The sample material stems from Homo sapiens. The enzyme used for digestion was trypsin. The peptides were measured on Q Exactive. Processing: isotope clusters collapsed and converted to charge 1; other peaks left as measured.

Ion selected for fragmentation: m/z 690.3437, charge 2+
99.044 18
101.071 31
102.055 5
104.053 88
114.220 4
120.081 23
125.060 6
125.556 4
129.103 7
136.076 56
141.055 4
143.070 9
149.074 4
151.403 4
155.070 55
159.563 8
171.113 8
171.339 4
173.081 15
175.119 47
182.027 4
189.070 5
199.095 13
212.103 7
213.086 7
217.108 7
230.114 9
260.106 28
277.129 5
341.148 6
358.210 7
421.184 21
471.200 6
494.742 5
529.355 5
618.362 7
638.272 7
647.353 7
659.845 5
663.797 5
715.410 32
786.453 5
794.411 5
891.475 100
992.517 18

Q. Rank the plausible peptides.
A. AGMQTPFLIMDR [0.99]

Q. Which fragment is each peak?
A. {"a(2)": 101.071, "imm M": 104.053, "imm F": 120.081, "y(1)": 175.119, "internal-GM": 189.070, "internal-QT-H2O": 212.103, "internal-QT": 230.114, "b(3)": 260.106, "internal-PFL": 358.210, "y(3)": 421.184, "b(5)-H2O": 471.200, "y(5)": 647.353, "y(6)": 794.411, "y(7)": 891.475, "y(8)": 992.517}

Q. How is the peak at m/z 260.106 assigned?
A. The annotation at m/z 260.106 is b(3), which stands for the first 3 residues (AGM), charge 1+.

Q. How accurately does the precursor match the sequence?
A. Error in ppm: -0.6 (calculated m/z 690.3441).